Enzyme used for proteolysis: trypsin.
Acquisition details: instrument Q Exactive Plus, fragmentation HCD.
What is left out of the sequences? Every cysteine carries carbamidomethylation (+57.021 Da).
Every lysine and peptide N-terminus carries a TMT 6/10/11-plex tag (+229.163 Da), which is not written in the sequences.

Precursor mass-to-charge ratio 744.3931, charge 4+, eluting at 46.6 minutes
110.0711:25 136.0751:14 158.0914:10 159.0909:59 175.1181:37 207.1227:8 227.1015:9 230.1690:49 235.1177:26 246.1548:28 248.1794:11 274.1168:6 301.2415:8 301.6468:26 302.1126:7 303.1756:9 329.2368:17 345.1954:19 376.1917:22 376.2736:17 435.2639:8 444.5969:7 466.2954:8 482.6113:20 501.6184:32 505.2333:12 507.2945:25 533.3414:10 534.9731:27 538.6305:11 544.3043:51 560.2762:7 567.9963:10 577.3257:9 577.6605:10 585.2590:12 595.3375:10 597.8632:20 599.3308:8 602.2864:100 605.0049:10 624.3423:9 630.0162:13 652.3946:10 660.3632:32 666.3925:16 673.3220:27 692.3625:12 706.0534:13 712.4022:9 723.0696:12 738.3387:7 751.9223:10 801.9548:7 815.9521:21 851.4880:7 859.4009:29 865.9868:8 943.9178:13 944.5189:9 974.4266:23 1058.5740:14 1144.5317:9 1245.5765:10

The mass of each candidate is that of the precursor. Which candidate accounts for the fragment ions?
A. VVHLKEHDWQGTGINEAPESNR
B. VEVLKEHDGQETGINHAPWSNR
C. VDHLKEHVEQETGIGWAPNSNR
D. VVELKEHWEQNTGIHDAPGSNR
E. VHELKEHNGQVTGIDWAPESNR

E
Matched b and y ions: 11 for A, 4 for B, 3 for C, 4 for D and 27 for E.

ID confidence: almost certain
Fragment matches: H immonium (110.0711) | y1-NH3 (158.0914) | W immonium (159.0909) | y1 (175.1181) | internal PE (227.1015) | cleaved tag (230.1690) | internal DW-CO (274.1168) | a1 (301.2415) | y5++ (301.6468) | internal DW (302.1126) | b1 (329.2368) | y3 (376.1917) | b7+++ (444.5969) | b2 (466.2954) | b8+++ (482.6113) | b9+++ (501.6184) | y4 (505.2333) | b5++ (533.3414) | b10+++ (544.3043) | b11+++ (577.3257) | b11+++ isotope (577.6605) | y5-NH3 (585.2590) | b3 (595.3375) | b6++ (597.8632) | y5 (602.2864) | b13+++ (630.0162) | b7++ (666.3925) | y6 (673.3220) | b15+++ (706.0534) | b9++ (751.9223) | b10++ (815.9521) | y7 (859.4009) | b13++ (944.5189) | y8 (974.4266) | b15++ (1058.5740) | y10 (1144.5317) | y11 (1245.5765)